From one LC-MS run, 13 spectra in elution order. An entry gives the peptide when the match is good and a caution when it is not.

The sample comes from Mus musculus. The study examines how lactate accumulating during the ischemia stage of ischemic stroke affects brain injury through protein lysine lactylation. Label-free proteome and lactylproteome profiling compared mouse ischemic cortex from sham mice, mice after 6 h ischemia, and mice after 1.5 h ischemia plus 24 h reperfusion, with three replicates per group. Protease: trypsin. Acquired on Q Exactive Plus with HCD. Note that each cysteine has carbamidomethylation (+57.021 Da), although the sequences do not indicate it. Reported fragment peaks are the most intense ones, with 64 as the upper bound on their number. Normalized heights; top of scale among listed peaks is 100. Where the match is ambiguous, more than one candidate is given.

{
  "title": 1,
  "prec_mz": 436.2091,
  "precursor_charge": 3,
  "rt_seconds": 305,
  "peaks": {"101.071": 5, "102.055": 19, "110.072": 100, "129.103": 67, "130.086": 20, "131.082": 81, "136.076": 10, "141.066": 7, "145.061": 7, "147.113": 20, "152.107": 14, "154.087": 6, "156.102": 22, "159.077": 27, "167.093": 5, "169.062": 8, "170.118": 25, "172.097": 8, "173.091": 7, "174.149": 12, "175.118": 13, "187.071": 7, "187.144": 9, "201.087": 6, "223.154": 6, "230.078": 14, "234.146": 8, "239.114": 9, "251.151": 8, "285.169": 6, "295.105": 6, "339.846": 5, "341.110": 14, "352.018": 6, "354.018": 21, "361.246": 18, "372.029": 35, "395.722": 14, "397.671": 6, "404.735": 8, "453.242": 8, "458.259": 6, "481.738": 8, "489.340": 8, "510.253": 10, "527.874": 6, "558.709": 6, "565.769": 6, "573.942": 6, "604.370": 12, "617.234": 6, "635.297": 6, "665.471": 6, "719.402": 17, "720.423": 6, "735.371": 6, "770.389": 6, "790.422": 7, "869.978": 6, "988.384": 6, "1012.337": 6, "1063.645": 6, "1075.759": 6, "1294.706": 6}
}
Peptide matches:
1) SAEGGDADDKK[hydroxyisobutyryl]K, strong
Error: +0.5 ppm | Protein: Plasma membrane calcium-transporting ATPase 2 (Atp2b2, Q9R0K7) | Protein's organism: Mus musculus
Ions assigned: 131.082 [a2] | 129.103 [y1-H2O] | 159.077 [b2] | 147.113 [y1] | 130.086 [y1-NH3] | 102.055 [Imm-E] | 361.246 [y2] | 719.402 [y5] | 395.722 [y6^2] | 230.078 [internal GGD] | 604.370 [y4] | 510.253 [y9^2] | 481.738 [y8^2] | 489.340 [y3] | 790.422 [y6] | 141.066 [b2-H2O] | 458.259 [internal DKK[hydroxyisobutyryl]] | 565.769 [y10-H2O^2]

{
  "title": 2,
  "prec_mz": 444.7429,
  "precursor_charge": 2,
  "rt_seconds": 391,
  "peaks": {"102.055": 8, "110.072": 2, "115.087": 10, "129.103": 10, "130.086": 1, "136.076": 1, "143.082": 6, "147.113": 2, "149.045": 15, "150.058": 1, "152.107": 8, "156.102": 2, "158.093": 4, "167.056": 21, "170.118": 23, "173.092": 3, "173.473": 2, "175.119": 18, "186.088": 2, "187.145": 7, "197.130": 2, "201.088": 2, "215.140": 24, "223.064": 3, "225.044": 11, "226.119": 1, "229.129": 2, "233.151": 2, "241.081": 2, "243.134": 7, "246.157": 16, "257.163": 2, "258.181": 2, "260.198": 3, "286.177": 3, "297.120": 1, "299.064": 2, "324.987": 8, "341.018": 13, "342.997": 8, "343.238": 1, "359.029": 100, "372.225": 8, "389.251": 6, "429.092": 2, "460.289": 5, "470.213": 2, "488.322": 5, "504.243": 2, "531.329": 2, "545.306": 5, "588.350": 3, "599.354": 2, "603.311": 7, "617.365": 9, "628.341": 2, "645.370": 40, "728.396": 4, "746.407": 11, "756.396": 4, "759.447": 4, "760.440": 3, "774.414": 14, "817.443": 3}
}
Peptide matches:
1) AAEEVK[hydroxyisobutyryl]R, strong
Error: +0.0 ppm | Protein: Acyl-CoA-binding protein (Dbi, P31786) | Protein's organism: Mus musculus
Ions assigned: 175.119 [y1] | 746.407 [y5] | 115.087 [a2] | 617.365 [y4] | 102.055 [Imm-E] | 372.225 [y2-NH3] | 143.082 [b2] | 389.251 [y2] | 488.322 [y3] | 158.093 [y1-NH3] | 728.396 [y5-H2O] | 817.443 [y6] | 599.354 [y4-H2O]

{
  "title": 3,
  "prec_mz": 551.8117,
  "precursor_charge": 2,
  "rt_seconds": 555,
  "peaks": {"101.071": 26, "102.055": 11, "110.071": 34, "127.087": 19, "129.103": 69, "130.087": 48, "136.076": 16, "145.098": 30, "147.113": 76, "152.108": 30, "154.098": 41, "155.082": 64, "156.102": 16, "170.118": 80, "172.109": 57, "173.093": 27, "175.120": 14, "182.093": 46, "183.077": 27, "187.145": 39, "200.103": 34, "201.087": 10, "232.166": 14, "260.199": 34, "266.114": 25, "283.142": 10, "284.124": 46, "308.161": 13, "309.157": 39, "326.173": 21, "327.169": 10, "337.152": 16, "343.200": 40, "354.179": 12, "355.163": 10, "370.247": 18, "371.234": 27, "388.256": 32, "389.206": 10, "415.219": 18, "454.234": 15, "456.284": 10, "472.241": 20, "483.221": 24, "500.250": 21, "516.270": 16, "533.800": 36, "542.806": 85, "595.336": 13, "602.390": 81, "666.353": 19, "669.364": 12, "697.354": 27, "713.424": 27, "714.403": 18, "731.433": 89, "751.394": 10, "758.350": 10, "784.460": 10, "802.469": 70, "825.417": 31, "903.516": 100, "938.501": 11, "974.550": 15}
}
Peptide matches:
1) QATAEK[hydroxyisobutyryl]QLK, strong
Error: +5.3 ppm | Protein: Rab-3A-interacting protein (Rab3ip, Q68EF0) | Protein's organism: Mus musculus
Ions assigned: 903.516 [y7] | 731.433 [y5] | 542.806 [parent-H2O^2] | 602.390 [y4] | 147.113 [y1] | 802.469 [y6] | 129.103 [y1-H2O] | 155.082 [internal AT-H2O] | 172.109 [a2] | 130.087 [y1-NH3] | 182.093 [b2-H2O] | 284.124 [b3-NH3] | 343.200 [internal K[hydroxyisobutyryl]Q] | 260.199 [y2] | 200.103 [b2] | 388.256 [y3] | 825.417 [b7-H2O] | 145.098 [internal AT-CO] | 173.093 [internal AT] | 371.234 [y3-NH3] | 183.077 [b2-NH3] | 697.354 [b6-H2O] | 713.424 [y5-H2O] | 101.071 [a1] | 483.221 [b5-H2O] | 472.241 [internal EK[hydroxyisobutyryl]Q] | 415.219 [internal AEK[hydroxyisobutyryl]] | 370.247 [y3-H2O] | 714.403 [y5-NH3] | 516.270 [internal TAEK[hydroxyisobutyryl]] | 974.550 [y8] | 454.234 [internal EK[hydroxyisobutyryl]Q-H2O] | 354.179 [b4-H2O] | 102.055 [Imm-E] | 938.501 [b8-H2O] | 283.142 [b3-H2O] | 201.087 [internal AE] | 355.163 [b4-NH3] | 456.284 [internal K[hydroxyisobutyryl]QL] | 784.460 [y6-H2O]

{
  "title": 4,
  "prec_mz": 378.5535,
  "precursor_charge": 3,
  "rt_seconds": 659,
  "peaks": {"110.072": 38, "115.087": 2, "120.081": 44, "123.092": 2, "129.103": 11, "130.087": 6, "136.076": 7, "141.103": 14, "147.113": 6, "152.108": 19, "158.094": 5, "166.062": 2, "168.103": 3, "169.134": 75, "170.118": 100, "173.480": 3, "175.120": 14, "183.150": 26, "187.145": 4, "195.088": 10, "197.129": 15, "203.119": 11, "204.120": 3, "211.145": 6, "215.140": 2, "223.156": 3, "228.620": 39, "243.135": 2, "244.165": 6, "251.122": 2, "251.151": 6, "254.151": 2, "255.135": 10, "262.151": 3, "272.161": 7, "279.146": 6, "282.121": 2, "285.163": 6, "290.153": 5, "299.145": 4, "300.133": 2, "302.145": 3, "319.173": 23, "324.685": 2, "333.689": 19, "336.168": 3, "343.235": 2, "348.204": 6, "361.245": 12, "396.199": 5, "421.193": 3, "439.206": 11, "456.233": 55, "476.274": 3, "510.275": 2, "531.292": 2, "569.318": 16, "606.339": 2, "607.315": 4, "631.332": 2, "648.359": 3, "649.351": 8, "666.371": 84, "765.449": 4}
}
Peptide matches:
1) GK[hydroxyisobutyryl]PVPIHGSR, strong
Error: +3.0 ppm | Protein: 2',3'-cyclic-nucleotide 3'-phosphodiesterase (Cnp, P16330) | Protein's organism: Mus musculus
Ions assigned: 666.371 [y6] | 169.134 [internal PV-CO] | 456.233 [y4] | 228.620 [y4^2] | 110.072 [Imm-H] | 183.150 [internal PI-CO] | 319.173 [y3] | 333.689 [y6^2] | 569.318 [y5] | 197.129 [internal PV] | 175.120 [y1] | 439.206 [y4-NH3] | 195.088 [internal HG] | 255.135 [b2-NH3] | 272.161 [b2] | 251.151 [internal IH] | 211.145 [internal PI] | 244.165 [a2] | 285.163 [y5^2] | 348.204 [internal PIH] | 158.094 [y1-NH3] | 648.359 [y6-H2O] | 302.145 [y3-NH3] | 262.151 [y2] | 223.156 [internal IH-CO] | 254.151 [b2-H2O] | 282.121 [internal HGS] | 324.685 [y6-H2O^2]

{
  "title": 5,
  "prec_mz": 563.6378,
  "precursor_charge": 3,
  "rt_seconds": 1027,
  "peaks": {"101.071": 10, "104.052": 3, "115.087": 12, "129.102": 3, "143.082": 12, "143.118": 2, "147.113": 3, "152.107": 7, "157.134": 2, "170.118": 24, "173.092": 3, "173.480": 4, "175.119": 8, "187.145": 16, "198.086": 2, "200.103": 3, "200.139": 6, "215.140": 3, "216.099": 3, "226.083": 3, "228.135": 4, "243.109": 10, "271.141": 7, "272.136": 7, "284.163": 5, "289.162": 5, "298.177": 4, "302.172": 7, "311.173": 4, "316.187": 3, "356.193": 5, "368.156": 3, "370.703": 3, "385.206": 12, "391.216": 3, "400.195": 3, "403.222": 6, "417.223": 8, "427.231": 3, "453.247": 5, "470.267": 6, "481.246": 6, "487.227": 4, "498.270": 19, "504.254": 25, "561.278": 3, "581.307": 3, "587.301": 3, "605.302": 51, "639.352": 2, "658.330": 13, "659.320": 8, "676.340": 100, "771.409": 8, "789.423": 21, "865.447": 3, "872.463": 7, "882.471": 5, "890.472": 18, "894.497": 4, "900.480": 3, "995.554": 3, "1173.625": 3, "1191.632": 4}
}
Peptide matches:
1) AAQNISK[hydroxyisobutyryl]TIATSQNR, strong
Error: +3.7 ppm | Protein: Prohibitin-2 (Phb2, O35129) | Protein's organism: Mus musculus
Ions assigned: 676.340 [y6] | 605.302 [y5] | 504.254 [y4] | 789.423 [y7] | 498.270 [b5] | 890.472 [y8] | 187.145 [internal TI-CO] | 658.330 [y6-H2O] | 385.206 [internal SK[hydroxyisobutyryl]T-H2O] | 143.082 [b2] | 115.087 [a2] | 101.071 [Imm-Q] | 243.109 [internal QN] | 771.409 [y7-H2O] | 175.119 [y1] | 417.223 [y3] | 872.463 [y8-H2O] | 271.141 [b3] | 272.136 [y2-NH3] | 302.172 [internal SK[hydroxyisobutyryl]] | 403.222 [internal SK[hydroxyisobutyryl]T] | 200.139 [internal NI-CO] | 481.246 [b5-NH3] | 882.471 [b8-H2O] | 284.163 [internal SK[hydroxyisobutyryl]-H2O] | 356.193 [internal QNI] | 289.162 [y2] | 298.177 [internal K[hydroxyisobutyryl]T-H2O] | 228.135 [internal NI] | 487.227 [y4-NH3] | 1191.632 [y10] | 200.103 [internal AQ] | 427.231 [internal AQNI] | 1173.625 [y10-H2O] | 995.554 [b9-H2O] | 900.480 [b8] | 173.092 [internal AT] | 215.140 [internal TI] | 400.195 [y3-NH3] | 391.216 [b7-H2O^2] | 368.156 [b4-NH3] | 316.187 [internal K[hydroxyisobutyryl]T] | 216.099 [internal SQ] | 198.086 [internal SQ-H2O]

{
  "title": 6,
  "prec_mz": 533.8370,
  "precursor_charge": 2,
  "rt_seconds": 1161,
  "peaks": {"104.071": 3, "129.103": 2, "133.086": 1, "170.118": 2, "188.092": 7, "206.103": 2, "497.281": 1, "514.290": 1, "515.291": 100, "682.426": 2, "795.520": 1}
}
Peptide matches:
1) ASILHK[hydroxyisobutyryl]IAK, very weak
Ions assigned: 682.426 [y5] | 129.103 [y1-H2O] | 795.520 [y6]

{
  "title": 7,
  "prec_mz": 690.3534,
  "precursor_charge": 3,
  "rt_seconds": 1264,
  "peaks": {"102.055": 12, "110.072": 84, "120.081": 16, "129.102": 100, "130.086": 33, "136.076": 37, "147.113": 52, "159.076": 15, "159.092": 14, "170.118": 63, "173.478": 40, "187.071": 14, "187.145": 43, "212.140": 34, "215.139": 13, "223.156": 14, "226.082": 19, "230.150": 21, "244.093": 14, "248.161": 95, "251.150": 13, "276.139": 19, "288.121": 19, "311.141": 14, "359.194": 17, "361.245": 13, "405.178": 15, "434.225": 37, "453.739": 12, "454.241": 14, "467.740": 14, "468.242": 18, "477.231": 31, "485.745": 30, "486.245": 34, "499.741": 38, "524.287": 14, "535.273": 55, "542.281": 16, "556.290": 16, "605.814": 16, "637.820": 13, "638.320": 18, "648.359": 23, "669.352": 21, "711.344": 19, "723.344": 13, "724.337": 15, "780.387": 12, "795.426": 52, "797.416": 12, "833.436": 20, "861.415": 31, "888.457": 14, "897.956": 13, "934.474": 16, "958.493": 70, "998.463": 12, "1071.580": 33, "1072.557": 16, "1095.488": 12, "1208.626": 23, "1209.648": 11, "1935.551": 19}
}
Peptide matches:
1) M[Oxidation]KENQK[hydroxyisobutyryl]HIYFITGETK, strong
Error: +4.1 ppm | Protein: Heat shock protein HSP 90-alpha (Hsp90aa1, P07901) | Protein's organism: Mus musculus
Ions assigned: 129.102 [y1-H2O] | 248.161 [y2] | 110.072 [Imm-H] | 958.493 [y8] | 535.273 [y5] | 795.426 [y7] | 147.113 [y1] | 187.145 [internal IT-CO] | 499.741 [b7^2] | 136.076 [Imm-Y] | 434.225 [y4] | 212.140 [b2-CH4SO] | 1071.580 [y9] | 130.086 [y1-NH3] | 861.415 [b6] | 1208.626 [y10] | 648.359 [y6] | 230.150 [y2-H2O] | 226.082 [internal EN-H2O] | 276.139 [b2] | 288.121 [internal TGE] | 711.344 [b10^2] | 638.320 [b9^2+i] | 359.194 [y3-H2O] | 120.081 [Imm-F] | 934.474 [b7-CH4SO] | 556.290 [b8^2] | 405.178 [b3] | 159.076 [internal TG] | 244.093 [internal EN] | 223.156 [internal HI-CO] | 311.141 [internal YF] | 187.071 [internal GE] | 888.457 [y14-H2O^2] | 215.139 [internal IT] | 251.150 [internal HI] | 637.820 [b9^2] | 797.416 [b6-CH4SO] | 998.463 [b7] | 102.055 [Imm-E]

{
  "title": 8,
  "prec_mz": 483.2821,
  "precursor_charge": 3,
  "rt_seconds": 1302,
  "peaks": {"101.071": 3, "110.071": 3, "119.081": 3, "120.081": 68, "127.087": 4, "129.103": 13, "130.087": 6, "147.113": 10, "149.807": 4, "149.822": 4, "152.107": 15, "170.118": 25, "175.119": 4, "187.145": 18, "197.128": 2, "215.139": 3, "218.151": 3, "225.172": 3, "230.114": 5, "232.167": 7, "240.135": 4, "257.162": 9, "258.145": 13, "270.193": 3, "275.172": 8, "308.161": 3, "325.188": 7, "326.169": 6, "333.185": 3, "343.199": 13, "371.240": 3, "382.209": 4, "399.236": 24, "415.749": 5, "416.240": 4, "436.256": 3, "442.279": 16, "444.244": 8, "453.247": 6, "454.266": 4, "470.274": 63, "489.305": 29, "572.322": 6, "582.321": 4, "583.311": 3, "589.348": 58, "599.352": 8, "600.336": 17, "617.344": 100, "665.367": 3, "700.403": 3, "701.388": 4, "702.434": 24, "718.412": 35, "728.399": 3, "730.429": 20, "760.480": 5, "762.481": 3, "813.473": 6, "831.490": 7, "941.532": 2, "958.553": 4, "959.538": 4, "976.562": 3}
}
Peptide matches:
1) RLEAFLTQK[hydroxyisobutyryl]QK, strong
Error: +3.5 ppm | Protein: Dual specificity mitogen-activated protein kinase kinase 1 (Map2k1, P31938) | Protein's organism: Mus musculus
Ions assigned: 617.344 [b5] | 120.081 [Imm-F] | 470.274 [b4] | 589.348 [a5] | 718.412 [y5] | 489.305 [y3] | 399.236 [b3] | 702.434 [a6] | 730.429 [b6] | 187.145 [internal LT-CO] | 600.336 [y4-NH3] | 442.279 [a4] | 343.199 [internal QK[hydroxyisobutyryl]] | 129.103 [y1-H2O] | 258.145 [y2-NH3] | 147.113 [y1] | 257.162 [y2-H2O] | 444.244 [internal TQK[hydroxyisobutyryl]] | 275.172 [y2] | 599.352 [y4-H2O] | 831.490 [y6] | 130.087 [y1-NH3] | 813.473 [b7-H2O] | 453.247 [b4-NH3] | 230.114 [internal TQ] | 127.087 [b2-NH3^2] | 416.240 [b7^2] | 701.388 [y5-NH3] | 382.209 [b3-NH3] | 959.538 [b8] | 700.403 [y5-H2O] | 371.240 [a3] | 101.071 [Imm-Q] | 215.139 [internal LT] | 270.193 [b2] | 941.532 [b8-H2O] | 197.128 [internal LT-H2O]

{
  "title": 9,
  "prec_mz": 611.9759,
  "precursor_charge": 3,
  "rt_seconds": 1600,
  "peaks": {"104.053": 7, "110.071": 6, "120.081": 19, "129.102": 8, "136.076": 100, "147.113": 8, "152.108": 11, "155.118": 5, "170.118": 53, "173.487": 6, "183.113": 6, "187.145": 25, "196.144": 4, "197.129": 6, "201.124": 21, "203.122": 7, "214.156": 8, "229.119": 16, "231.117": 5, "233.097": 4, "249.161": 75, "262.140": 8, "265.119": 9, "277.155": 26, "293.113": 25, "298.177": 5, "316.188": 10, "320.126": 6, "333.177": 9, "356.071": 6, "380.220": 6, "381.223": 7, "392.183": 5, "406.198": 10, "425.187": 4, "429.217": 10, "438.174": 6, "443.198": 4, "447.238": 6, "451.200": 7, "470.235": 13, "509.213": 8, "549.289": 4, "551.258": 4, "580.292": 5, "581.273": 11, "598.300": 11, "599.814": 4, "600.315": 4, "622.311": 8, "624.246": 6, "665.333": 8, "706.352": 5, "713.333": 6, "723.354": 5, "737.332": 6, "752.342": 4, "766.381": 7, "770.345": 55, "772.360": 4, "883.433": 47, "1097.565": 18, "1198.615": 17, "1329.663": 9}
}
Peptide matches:
1) LYEVMTK[hydroxyisobutyryl]LGDQHADK, strong
Error: +4.4 ppm
Ions assigned: 136.076 [Imm-Y] | 249.161 [a2] | 770.345 [y7] | 883.433 [y8] | 277.155 [b2] | 293.113 [internal YE] | 201.124 [internal EV-CO] | 1097.565 [y9] | 1198.615 [y10] | 229.119 [internal EV] | 470.235 [y4] | 598.300 [y5] | 581.273 [y5-NH3] | 316.188 [internal TK[hydroxyisobutyryl]] | 406.198 [b3] | 333.177 [y3] | 1329.663 [y11] | 265.119 [internal YE-CO] | 147.113 [y1] | 262.140 [y2] | 665.333 [y11^2] | 129.102 [y1-H2O] | 203.122 [internal VM-CO] | 104.053 [Imm-M] | 713.333 [y6] | 438.174 [internal GDQH] | 110.071 [Imm-H] | 231.117 [internal VM] | 298.177 [internal TK[hydroxyisobutyryl]-H2O] | 392.183 [internal YEV] | 580.292 [y5-H2O] | 706.352 [y12-NH3^2] | 752.342 [y7-H2O] | 549.289 [y9^2] | 233.097 [internal MT] | 600.315 [y10^2+i] | 599.814 [y10^2]

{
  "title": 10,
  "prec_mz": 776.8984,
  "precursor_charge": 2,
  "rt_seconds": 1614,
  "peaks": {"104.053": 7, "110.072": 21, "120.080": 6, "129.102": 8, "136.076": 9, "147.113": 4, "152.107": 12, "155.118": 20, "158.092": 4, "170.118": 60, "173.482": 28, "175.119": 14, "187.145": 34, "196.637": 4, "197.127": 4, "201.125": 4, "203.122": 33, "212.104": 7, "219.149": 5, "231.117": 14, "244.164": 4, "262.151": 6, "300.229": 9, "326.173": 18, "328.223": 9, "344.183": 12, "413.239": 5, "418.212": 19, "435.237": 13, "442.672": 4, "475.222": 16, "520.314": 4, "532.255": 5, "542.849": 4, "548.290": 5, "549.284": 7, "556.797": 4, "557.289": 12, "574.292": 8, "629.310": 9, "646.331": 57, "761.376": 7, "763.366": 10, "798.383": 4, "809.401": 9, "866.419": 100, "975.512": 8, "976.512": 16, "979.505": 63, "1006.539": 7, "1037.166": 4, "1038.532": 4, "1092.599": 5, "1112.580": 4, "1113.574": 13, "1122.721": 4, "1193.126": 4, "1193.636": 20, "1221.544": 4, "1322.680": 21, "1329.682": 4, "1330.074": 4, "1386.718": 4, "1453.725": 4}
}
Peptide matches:
1) VMEK[hydroxyisobutyryl]LGYPNPYR, strong
Error: +4.3 ppm | Protein: Ferrochelatase, mitochondrial (Fech, P22315) | Protein's organism: Mus musculus
Ions assigned: 866.419 [y7] | 979.505 [y8] | 646.331 [y5] | 203.122 [a2] | 1322.680 [y10] | 1193.636 [y9] | 418.212 [y3-NH3] | 326.173 [internal EK[hydroxyisobutyryl]-H2O] | 475.222 [internal MEK[hydroxyisobutyryl]] | 175.119 [y1] | 231.117 [b2] | 435.237 [y3] | 344.183 [internal EK[hydroxyisobutyryl]] | 300.229 [internal K[hydroxyisobutyryl]L-CO] | 809.401 [y6] | 328.223 [internal K[hydroxyisobutyryl]L] | 136.076 [Imm-Y] | 629.310 [y5-NH3] | 574.292 [b4] | 212.104 [internal PN] | 549.284 [y4] | 104.053 [Imm-M] | 532.255 [y4-NH3] | 1453.725 [y11] | 158.092 [y1-NH3]

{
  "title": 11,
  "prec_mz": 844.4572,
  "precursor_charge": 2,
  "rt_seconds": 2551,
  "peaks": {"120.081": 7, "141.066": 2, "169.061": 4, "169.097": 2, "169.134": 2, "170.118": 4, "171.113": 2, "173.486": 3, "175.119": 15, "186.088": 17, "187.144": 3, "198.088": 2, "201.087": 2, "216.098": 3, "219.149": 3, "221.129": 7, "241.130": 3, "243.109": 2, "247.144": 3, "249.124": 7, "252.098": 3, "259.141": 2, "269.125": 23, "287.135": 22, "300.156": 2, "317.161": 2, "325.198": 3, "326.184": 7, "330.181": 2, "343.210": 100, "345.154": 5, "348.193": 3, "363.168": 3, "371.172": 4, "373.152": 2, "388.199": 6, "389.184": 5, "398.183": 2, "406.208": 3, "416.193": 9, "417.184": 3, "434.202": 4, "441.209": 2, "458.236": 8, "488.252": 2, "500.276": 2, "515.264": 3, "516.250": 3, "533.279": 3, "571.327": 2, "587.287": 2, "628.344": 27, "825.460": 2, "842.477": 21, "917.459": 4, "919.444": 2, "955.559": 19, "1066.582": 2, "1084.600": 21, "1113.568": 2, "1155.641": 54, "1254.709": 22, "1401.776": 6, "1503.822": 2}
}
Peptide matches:
1) ANTFVAELK[hydroxyisobutyryl]GLDPAR, strong
Error: +3.4 ppm | Protein: Malate dehydrogenase, mitochondrial (Mdh2, P08249) | Protein's organism: Mus musculus
Ions assigned: 343.210 [y3] | 1155.641 [y10] | 628.344 [y6] | 269.125 [b3-H2O] | 1254.709 [y11] | 287.135 [b3] | 842.477 [y7] | 1084.600 [y9] | 955.559 [y8] | 186.088 [b2] | 175.119 [y1] | 416.193 [b4-H2O] | 458.236 [y4] | 249.124 [internal TF] | 221.129 [internal TF-CO] | 326.184 [y3-NH3] | 120.081 [Imm-F] | 1401.776 [y12] | 345.154 [internal NTF-H2O] | 434.202 [b4] | 169.061 [b2-NH3] | 516.250 [b5-NH3] | 515.264 [b5-H2O] | 216.098 [internal NT] | 348.193 [internal TFV] | 406.208 [a4] | 325.198 [y3-H2O] | 219.149 [internal FV-CO] | 247.144 [internal FV] | 363.168 [internal NTF] | 198.088 [internal NT-H2O] | 201.087 [internal AE] | 171.113 [internal VA] | 441.209 [y4-NH3] | 1066.582 [y9-H2O] | 169.097 [internal PA] | 300.156 [internal VAE] | 500.276 [internal K[hydroxyisobutyryl]GLD] | 259.141 [a3] | 587.287 [b6-NH3] | 330.181 [internal TFV-H2O] | 571.327 [y5]

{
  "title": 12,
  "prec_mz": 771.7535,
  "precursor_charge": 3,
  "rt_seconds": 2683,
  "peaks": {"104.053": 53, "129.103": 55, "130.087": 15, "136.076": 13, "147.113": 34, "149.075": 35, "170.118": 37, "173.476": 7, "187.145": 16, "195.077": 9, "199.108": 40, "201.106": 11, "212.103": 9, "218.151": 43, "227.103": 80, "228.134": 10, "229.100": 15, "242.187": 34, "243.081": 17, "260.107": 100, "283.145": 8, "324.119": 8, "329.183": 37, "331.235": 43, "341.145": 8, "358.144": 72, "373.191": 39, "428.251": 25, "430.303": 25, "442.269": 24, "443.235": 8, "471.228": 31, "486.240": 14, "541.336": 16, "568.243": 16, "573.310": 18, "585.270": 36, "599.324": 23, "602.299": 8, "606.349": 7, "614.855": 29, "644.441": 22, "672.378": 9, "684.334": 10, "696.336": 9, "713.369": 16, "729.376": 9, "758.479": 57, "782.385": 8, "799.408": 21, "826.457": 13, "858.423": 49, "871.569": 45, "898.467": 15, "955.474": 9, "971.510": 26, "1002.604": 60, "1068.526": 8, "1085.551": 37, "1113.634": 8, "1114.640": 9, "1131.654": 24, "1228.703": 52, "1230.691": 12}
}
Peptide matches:
1) MQLKPMEINPEMLNK[hydroxyisobutyryl]VLAK, strong
Error: +3.5 ppm | Protein: Ubiquitin carboxyl-terminal hydrolase isozyme L1 (Uchl1, Q9R0P9) | Protein's organism: Mus musculus
Ions assigned: 260.107 [b2] | 227.103 [internal PE] | 358.144 [internal PME] | 1002.604 [y8] | 758.479 [y6] | 129.103 [y1-H2O] | 104.053 [Imm-M] | 1228.703 [y10] | 858.423 [b7] | 871.569 [y7] | 331.235 [y3] | 218.151 [y2] | 199.108 [internal PE-CO] | 373.191 [b3] | 329.183 [internal NK[hydroxyisobutyryl]] | 1085.551 [b9] | 585.270 [internal PMEIN] | 147.113 [y1] | 242.187 [internal LK] | 471.228 [internal PMEI] | 614.855 [y10^2] | 971.510 [b8] | 430.303 [y4] | 428.251 [internal NK[hydroxyisobutyryl]V] | 442.269 [internal LNK[hydroxyisobutyryl]] | 1131.654 [y9] | 644.441 [y5] | 799.408 [internal PEMLNK[hydroxyisobutyryl]] | 573.310 [internal MLNK[hydroxyisobutyryl]] | 243.081 [b2-NH3] | 541.336 [internal LNK[hydroxyisobutyryl]V] | 898.467 [y15-NH3^2] | 229.100 [internal PM] | 130.087 [y1-NH3] | 486.240 [internal KPME] | 201.106 [internal PM-CO] | 228.134 [internal IN] | 729.376 [b6] | 1114.640 [y9-H2O+i] | 212.103 [internal NP] | 341.145 [internal NPE] | 1068.526 [b9-NH3] | 1113.634 [y9-H2O]

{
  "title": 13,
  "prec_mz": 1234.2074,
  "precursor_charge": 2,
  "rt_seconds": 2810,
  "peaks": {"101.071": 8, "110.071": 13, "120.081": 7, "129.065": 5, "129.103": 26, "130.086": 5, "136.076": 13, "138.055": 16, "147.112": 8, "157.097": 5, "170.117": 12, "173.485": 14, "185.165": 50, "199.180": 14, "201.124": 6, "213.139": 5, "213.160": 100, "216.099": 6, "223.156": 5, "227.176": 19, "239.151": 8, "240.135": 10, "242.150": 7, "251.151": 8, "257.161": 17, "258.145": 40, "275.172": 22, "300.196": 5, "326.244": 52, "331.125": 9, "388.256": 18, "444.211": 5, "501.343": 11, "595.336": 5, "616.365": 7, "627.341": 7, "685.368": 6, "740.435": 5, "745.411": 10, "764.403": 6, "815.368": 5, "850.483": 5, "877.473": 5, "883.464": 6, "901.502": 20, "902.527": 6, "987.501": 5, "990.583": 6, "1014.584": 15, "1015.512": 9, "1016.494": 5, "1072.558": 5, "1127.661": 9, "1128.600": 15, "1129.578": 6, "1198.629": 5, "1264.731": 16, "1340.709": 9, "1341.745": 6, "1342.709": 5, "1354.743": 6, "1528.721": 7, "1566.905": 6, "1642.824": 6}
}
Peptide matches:
1) VLLLSQDYGK[hydroxyisobutyryl]HLLGVEDLLQK, strong
Error: +10.9 ppm | Protein: Spectrin beta chain, non-erythrocytic 1 (Sptbn1, Q62261) | Protein's organism: Mus musculus
Ions assigned: 213.160 [b2] | 326.244 [b3] | 185.165 [a2] | 258.145 [y2-NH3] | 129.103 [y1-H2O] | 275.172 [y2] | 901.502 [y8] | 227.176 [internal LL] | 388.256 [y3] | 257.161 [y2-H2O] | 1264.731 [y11] | 1014.584 [y9] | 199.180 [internal LL-CO] | 110.071 [Imm-H] | 136.076 [Imm-Y] | 501.343 [y4] | 745.411 [y6] | 1127.661 [y10] | 331.125 [internal SQD] | 1340.709 [b11] | 101.071 [Imm-Q] | 147.112 [y1] | 251.151 [internal HL] | 242.150 [internal LQ] | 616.365 [y5] | 201.124 [internal LS] | 1566.905 [b13] | 216.099 [internal SQ] | 444.211 [internal LSQD] | 223.156 [internal HL-CO] | 130.086 [y1-NH3] | 157.097 [internal GV]